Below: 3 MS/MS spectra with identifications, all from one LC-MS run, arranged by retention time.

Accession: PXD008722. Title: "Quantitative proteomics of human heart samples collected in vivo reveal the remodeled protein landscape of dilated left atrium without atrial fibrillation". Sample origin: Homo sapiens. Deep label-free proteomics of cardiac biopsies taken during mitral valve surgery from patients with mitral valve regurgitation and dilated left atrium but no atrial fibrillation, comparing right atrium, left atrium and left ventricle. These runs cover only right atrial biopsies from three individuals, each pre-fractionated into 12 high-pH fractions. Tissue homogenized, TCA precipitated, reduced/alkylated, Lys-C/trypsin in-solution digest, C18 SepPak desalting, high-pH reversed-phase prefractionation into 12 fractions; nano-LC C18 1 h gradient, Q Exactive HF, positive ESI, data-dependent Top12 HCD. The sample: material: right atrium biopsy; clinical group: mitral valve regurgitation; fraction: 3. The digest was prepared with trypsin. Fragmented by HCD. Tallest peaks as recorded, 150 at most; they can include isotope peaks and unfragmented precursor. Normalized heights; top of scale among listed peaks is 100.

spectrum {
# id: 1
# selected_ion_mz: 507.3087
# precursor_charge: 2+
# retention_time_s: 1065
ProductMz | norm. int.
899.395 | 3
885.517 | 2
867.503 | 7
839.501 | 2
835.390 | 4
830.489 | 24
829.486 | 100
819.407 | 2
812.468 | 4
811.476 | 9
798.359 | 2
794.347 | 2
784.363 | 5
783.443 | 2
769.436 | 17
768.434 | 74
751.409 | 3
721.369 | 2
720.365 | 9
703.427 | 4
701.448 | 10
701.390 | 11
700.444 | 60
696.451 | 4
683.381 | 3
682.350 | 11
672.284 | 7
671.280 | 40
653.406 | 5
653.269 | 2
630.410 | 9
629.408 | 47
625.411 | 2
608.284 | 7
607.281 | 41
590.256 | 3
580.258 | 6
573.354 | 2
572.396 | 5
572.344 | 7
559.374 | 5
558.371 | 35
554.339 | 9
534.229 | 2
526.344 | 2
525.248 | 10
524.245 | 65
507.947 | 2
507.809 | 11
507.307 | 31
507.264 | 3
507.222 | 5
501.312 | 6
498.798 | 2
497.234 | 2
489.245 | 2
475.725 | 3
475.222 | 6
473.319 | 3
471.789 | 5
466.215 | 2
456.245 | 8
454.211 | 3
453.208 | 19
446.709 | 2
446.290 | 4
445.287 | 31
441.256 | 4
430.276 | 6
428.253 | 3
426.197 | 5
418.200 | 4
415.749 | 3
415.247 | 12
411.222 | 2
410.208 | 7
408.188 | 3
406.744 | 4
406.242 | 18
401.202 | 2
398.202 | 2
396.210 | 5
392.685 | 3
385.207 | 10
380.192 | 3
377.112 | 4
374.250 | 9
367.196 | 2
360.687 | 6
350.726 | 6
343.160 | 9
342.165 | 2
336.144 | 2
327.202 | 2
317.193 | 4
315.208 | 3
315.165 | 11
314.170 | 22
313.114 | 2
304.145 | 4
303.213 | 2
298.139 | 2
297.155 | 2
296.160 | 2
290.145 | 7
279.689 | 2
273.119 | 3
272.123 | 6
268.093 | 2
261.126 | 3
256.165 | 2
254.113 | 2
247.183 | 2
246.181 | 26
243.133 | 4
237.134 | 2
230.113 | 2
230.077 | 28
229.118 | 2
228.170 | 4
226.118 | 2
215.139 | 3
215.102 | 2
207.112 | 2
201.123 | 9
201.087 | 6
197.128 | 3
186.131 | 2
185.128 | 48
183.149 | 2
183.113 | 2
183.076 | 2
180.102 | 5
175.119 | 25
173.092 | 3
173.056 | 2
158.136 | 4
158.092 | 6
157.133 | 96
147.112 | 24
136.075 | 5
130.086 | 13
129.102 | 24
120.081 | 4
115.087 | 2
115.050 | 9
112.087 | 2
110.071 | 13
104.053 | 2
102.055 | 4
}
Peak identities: {"147.11": "y1 +K", "303.21": "y2 +R", "374.25": "y3 +A", "445.29": "y4 +A", "558.37": "y5 +L", "279.69": "y5^2", "629.41": "y6 +A", "315.21": "y6^2", "700.44": "y7 +A", "350.73": "y7^2", "829.49": "y8 +E", "415.25": "y8^2", "471.79": "y9^2 +I", "185.13": "b2 +AI", "314.17": "b3 +E", "385.21": "b4 +A", "456.25": "b5 +A", "867.50": "b9", "129.10": "y1-H2O", "130.09": "y1-NH3", "811.48": "y8-H2O", "812.47": "y8-NH3", "406.24": "y8-H2O^2", "296.16": "b3-H2O", "367.20": "b4-H2O", "157.13": "a2", "498.80": "parent-NH3^2", "507.31": "parent^2", "173.09": "internal EA-CO", "183.08": "internal EA-H2O", "201.09": "internal EA", "215.14": "internal IE-CO", "243.13": "internal IE", "254.11": "internal EAA-H2O", "256.17": "internal AAL", "272.12": "internal EAA", "327.20": "internal AALA", "102.06": "immonium E", "112.09": "immonium R-NH3", "158.14": "a2 isotope", "186.13": "b2 isotope", "406.74": "y8-H2O^2 isotope", "415.75": "y8^2 isotope", "446.29": "y4 isotope", "507.81": "parent^2 isotope", "559.37": "y5 isotope", "630.41": "y6 isotope", "701.45": "y7 isotope", "830.49": "y8 isotope"}
Plausible peptides:
- AIEAALAARK (prob. 0.99)
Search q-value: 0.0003
From protein: Delta-1-pyrroline-5-carboxylate dehydrogenase, mitochondrial (ALDH4A1, P30038)
Location: 105-114
Probable co-eluting peptide: GGDLM[Oxidation]AYDR, 2+, precursor 507.22. Ions: b2 115.05, y1 175.12, b3 230.08, y2 290.15, b4 343.16, y3 453.21, y4 524.25, y5 671.28, y6 784.36, y7 899.40

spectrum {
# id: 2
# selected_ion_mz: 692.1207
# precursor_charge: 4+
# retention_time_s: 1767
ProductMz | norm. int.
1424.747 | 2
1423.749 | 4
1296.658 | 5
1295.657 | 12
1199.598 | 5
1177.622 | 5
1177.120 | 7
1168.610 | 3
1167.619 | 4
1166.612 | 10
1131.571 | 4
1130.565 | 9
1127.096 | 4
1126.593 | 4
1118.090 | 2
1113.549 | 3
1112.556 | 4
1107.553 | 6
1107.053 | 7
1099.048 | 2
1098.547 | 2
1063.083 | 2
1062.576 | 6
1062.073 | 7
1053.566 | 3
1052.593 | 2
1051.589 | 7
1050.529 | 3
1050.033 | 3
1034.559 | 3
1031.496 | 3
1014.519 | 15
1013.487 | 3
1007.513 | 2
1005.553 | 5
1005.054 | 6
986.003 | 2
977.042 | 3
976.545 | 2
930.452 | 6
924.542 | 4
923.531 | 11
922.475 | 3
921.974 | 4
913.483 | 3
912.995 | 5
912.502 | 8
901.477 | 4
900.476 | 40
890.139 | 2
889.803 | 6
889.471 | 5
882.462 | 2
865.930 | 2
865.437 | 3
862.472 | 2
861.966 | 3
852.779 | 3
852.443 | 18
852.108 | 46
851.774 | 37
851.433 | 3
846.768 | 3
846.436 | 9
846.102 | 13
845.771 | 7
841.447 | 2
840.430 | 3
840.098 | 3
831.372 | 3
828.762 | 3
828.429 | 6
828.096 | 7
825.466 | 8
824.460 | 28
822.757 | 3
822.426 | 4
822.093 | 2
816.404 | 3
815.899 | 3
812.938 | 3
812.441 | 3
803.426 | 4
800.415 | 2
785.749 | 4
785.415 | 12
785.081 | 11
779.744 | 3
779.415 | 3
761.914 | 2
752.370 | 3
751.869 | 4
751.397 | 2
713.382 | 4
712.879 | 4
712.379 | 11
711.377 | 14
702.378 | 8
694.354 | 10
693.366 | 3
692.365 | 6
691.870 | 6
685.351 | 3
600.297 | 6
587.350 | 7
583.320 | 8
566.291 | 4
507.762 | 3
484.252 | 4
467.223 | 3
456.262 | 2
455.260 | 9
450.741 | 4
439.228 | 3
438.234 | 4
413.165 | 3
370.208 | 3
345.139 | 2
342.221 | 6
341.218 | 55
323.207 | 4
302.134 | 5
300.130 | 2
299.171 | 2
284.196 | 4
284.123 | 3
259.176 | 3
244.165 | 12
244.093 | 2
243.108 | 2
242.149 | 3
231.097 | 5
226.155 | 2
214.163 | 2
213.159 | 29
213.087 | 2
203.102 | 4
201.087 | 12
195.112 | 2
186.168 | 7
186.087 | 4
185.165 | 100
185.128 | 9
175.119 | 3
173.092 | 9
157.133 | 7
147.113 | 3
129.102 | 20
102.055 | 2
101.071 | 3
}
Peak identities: {"147.11": "y1 +K", "244.17": "y2 +P", "341.22": "y3 +P", "455.26": "y4 +N", "583.32": "y5 +Q", "711.38": "y6 +Q", "824.46": "y7 +L", "923.53": "y8 +V", "1051.59": "y9 +Q", "1166.61": "y10 +D", "1295.66": "y11 +E", "1423.75": "y12 +K", "761.91": "y13^2 +V", "812.44": "y14^2 +T", "861.97": "y15^2 +V", "912.50": "y16^2 +T", "976.55": "y17^2 +K", "1005.05": "y18^2 +G", "1062.07": "y19^2 +N", "1126.59": "y20^2 +E", "751.40": "y20^3", "1177.12": "y21^2 +T", "785.08": "y21^3", "828.10": "y22^3 +E", "851.77": "y23^3 +A", "889.47": "y24^3 +I", "213.16": "b2 +VI", "284.20": "b3 +A", "921.97": "b17^2", "841.45": "b23^3", "129.10": "y1-H2O", "226.16": "y2-H2O", "323.21": "y3-H2O", "438.23": "y4-NH3", "566.29": "y5-NH3", "694.35": "y6-NH3", "1034.56": "y9-NH3", "803.43": "y14-H2O^2", "1053.57": "y19-NH3^2", "1118.09": "y20-NH3^2", "185.17": "a2", "157.13": "internal IA-CO", "173.09": "internal AE-CO", "185.13": "internal IA", "195.11": "internal PP", "201.09": "internal AE", "203.10": "internal ET-CO", "213.09": "internal ET-H2O", "231.10": "internal ET", "242.15": "internal LQ", "243.11": "internal QN", "244.09": "internal EN", "284.12": "internal AET-H2O", "302.13": "internal AET", "345.14": "internal TEN", "370.21": "internal LQQ", "484.25": "internal LQQN", "101.07": "immonium Q", "102.06": "immonium E", "186.17": "a2 isotope", "214.16": "b2 isotope", "342.22": "y3 isotope", "456.26": "y4 isotope", "712.38": "y6 isotope", "713.38": "y6 2nd isotope", "785.42": "y21^3 isotope", "785.75": "y21^3 2nd isotope", "812.94": "y14^2 isotope", "825.47": "y7 isotope", "828.43": "y22^3 isotope", "828.76": "y22^3 2nd isotope", "852.11": "y23^3 isotope", "852.44": "y23^3 2nd isotope", "852.78": "y23^3 3rd isotope", "862.47": "y15^2 isotope", "889.80": "y24^3 isotope", "890.14": "y24^3 2nd isotope", "922.48": "b17^2 isotope", "924.54": "y8 isotope", "977.04": "y17^2 isotope", "1005.55": "y18^2 isotope", "1052.59": "y9 isotope", "1062.58": "y19^2 isotope", "1063.08": "y19^2 2nd isotope", "1127.10": "y20^2 isotope", "1167.62": "y10 isotope", "1177.62": "y21^2 isotope", "1296.66": "y11 isotope", "1424.75": "y12 isotope"}
Plausible peptides:
- VIAETENGKTVTVKEDQVLQQNPPK (prob. 0.99)
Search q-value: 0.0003
From protein: Myosin-6 (MYH6, P13533)
Location: 59-83

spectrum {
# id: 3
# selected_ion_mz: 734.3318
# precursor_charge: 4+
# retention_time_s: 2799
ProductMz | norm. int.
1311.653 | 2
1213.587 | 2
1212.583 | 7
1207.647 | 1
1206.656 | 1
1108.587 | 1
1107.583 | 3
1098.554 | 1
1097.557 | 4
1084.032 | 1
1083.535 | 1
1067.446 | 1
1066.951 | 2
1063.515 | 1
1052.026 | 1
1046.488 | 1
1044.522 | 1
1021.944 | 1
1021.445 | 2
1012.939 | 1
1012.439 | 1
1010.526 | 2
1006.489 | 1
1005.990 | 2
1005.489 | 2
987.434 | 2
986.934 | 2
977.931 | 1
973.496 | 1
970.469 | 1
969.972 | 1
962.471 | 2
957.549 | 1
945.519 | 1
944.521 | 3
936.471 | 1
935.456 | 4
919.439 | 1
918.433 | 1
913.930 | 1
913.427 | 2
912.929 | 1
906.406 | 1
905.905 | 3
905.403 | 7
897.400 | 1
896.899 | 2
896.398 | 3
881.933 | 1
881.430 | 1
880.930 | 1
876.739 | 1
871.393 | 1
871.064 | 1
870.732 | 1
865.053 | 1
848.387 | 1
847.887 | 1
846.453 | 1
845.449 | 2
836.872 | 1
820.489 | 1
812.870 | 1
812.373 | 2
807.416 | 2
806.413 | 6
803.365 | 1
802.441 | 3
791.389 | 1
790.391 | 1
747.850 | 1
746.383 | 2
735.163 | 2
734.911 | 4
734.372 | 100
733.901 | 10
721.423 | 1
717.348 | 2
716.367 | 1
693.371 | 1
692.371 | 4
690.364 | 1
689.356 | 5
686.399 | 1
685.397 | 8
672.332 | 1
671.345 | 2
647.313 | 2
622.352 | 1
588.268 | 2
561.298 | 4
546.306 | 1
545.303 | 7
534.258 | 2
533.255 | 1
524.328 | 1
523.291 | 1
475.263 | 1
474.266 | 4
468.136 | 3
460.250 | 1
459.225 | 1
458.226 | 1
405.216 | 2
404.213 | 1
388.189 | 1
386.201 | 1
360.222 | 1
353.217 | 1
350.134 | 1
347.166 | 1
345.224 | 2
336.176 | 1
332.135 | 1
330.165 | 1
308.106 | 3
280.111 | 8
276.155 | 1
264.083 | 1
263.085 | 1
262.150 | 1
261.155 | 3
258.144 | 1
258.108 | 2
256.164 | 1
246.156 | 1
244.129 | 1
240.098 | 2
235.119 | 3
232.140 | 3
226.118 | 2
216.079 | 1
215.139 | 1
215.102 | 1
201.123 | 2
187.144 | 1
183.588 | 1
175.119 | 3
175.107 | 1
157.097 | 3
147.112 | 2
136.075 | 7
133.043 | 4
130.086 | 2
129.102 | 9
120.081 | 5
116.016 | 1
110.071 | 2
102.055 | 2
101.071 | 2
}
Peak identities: {"175.12": "y1 +R", "246.16": "y2 +A", "345.22": "y3 +V", "474.27": "y4 +E", "545.30": "y5 +A", "692.37": "y6 +F", "806.41": "y7 +N", "935.46": "y8 +E", "1063.52": "y9 +Q", "717.35": "y12^2 +LEQ", "308.11": "b2 +C[Carbamidomethyl]F", "468.14": "b3 +C[Carbamidomethyl]", "918.43": "y8-NH3", "1046.49": "y9-NH3", "880.93": "y15-NH3^2", "133.04": "a1", "280.11": "a2", "458.23": "internal DDKV", "101.07": "immonium Q", "102.06": "immonium E", "120.08": "immonium F", "546.31": "y5 isotope", "693.37": "y6 isotope", "807.42": "y7 isotope", "881.43": "y15-NH3^2 isotope", "881.93": "y15-NH3^2 2nd isotope", "919.44": "y8-NH3 isotope"}
Plausible peptides:
- C[Carbamidomethyl]FC[Carbamidomethyl]MTDDKVDKTLEQQENFAEVAR (prob. 0.99)
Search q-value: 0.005
From protein: Ankyrin-2 (ANK2, Q01484)
Location: 1346-1369